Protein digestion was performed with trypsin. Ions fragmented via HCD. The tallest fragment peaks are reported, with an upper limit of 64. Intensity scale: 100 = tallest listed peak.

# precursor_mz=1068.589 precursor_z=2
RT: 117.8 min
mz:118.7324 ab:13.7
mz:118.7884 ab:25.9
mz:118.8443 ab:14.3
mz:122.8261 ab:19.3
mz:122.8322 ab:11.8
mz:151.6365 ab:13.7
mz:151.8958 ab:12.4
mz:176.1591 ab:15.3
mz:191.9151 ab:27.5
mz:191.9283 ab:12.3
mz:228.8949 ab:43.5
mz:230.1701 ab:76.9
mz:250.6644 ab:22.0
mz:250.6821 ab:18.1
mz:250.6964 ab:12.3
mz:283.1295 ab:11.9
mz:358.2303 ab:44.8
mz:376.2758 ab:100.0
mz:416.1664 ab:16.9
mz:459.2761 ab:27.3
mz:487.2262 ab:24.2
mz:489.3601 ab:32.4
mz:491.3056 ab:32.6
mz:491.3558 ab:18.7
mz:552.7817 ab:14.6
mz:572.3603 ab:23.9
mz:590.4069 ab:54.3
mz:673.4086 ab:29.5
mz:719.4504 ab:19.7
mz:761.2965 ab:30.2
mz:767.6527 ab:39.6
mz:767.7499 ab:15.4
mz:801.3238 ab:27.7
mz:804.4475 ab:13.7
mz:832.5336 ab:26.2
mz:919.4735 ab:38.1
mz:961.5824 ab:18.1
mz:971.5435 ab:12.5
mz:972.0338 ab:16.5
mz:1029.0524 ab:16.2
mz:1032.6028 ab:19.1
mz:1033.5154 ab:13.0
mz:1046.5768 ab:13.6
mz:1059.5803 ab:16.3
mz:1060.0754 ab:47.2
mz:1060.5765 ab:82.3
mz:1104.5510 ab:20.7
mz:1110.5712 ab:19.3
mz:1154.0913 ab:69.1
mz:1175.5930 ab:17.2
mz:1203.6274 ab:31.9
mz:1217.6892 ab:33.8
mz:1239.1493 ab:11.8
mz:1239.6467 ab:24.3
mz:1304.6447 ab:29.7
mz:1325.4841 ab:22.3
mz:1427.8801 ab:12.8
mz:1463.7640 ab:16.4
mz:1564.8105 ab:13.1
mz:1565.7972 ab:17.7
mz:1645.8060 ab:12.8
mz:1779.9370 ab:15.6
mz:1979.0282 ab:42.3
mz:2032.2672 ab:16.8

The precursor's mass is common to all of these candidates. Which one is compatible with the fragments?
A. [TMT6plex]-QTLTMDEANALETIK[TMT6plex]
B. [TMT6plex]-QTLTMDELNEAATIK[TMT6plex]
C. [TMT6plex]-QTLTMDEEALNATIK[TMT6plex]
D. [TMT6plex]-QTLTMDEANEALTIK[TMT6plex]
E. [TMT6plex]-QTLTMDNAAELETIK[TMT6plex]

Answer: E ([TMT6plex]-QTLTMDNAAELETIK[TMT6plex]).

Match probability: 0.99
Marked peaks:
y1: 376.2758
y2: 489.3601
y3: 590.4069
y4: 719.4504
y5: 832.5336
y6: 961.5824
y9: 1217.6892
y11: 1463.7640
y12: 1564.8105
b1: 358.2303
b2: 459.2761
b3: 572.3603
b4: 673.4086
b5: 804.4475
b6: 919.4735
b7: 1033.5154
b8: 1104.5510
b9: 1175.5930
b10: 1304.6447
precursor-H2O^2: 1059.5803
precursor-NH3^2: 1060.0754
whole tag: 230.1701
precursor-NH3^2 M+1: 1060.5765